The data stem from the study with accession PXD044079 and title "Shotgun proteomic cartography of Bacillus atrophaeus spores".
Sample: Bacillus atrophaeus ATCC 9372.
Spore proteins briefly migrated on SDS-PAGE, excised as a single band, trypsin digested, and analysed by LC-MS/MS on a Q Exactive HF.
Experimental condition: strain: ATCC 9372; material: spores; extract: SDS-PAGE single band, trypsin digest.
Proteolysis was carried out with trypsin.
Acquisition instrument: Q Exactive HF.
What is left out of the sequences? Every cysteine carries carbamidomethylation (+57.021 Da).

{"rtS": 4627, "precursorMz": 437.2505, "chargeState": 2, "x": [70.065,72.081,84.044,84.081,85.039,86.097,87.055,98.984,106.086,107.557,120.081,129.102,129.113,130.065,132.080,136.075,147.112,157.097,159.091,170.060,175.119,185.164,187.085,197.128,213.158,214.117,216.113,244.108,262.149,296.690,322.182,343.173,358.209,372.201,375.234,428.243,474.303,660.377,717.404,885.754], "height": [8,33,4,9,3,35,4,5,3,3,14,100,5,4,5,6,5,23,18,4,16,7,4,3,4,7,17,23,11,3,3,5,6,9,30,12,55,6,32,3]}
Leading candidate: GVGWVLSR [high]
Modified residues: none
Chemical formula: C40H64N12O10
Monoisotopic mass: 872.4868 Da
Intensity explained: 82%
Protein's organism: Bacillus atrophaeus
Order not fixed by the main ion series: G1-V2
Fragment annotation: [(129.102, "a2"), (474.303, "y4"), (86.097, "Imm-L/I"), (72.081, "Imm-V"), (717.404, "y6"), (375.234, "y3"), (244.108, "int. GW"), (157.097, "b2"), (159.091, "Imm-W"), (216.113, "int. GW-CO"), (175.119, "y1"), (428.243, "parent-H2O²⁺"), (262.149, "y2"), (185.164, "int. VL-CO"), (214.117, "b3"), (358.209, "y3-NH3"), (660.377, "y5"), (129.113, "Imm-R"), (343.173, "int. VGW"), (213.158, "int. VL"), (322.182, "y5-NH3²⁺")]